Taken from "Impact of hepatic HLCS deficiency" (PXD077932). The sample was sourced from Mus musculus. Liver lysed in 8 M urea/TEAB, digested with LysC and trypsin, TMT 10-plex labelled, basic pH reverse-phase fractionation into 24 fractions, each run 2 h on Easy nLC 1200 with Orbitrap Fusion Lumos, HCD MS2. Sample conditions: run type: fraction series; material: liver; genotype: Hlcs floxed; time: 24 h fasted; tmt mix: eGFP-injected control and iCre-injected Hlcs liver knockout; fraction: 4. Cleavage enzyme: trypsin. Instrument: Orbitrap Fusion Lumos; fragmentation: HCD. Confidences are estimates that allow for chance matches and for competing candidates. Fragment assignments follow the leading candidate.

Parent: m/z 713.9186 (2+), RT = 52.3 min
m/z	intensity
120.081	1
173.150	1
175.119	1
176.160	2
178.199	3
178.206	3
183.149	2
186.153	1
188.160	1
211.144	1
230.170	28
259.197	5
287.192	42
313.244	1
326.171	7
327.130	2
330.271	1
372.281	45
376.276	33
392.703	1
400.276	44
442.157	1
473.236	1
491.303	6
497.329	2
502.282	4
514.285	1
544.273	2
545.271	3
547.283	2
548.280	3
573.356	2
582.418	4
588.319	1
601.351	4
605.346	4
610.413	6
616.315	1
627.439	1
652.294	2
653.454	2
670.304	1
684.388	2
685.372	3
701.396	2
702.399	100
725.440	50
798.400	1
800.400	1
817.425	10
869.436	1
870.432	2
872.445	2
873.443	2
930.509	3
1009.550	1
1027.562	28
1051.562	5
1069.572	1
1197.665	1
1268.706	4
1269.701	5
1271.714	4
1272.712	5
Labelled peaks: y1 +K[TMT6plex] at 376.276, y2 +D at 491.303, y3 +N at 605.346, y4 +P at 702.399, y5 +D at 817.425, y6 +L at 930.509, y7 +P at 1027.562, y7++ at 514.285, b1 +[TMT6plex]-G at 287.192, b2 +I at 400.276, b3 +P at 497.329, b4 +L at 610.413, b5 +D at 725.440, b8 +PND at 1051.562, y3-NH3 at 588.319, y4-H2O at 684.388, y4-NH3 at 685.372, y5-NH3 at 800.400, y7-H2O at 1009.550, a1 at 259.197, a2 at 372.281, a4 at 582.418, internal-IP-CO at 183.149, internal-IP at 211.144, internal-PLD at 326.171, internal-DPN at 327.130, internal-DPND at 442.157, internal-PLDPND at 652.294, tag ion at 230.170
Peptide: [TMT6plex]-GIPLDPNDK[TMT6plex] (prob. 99%)
Mods: a TMT 6/10/11-plex tag on the N-terminus and a TMT 6/10/11-plex tag on K9
Elemental formula: C58[13C]8H109N13[15N]2O19
Explained intensity: 86%
Bonds covered: 8 of 8
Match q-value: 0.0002
Species: Mus musculus
Residues whose order the peaks leave open: none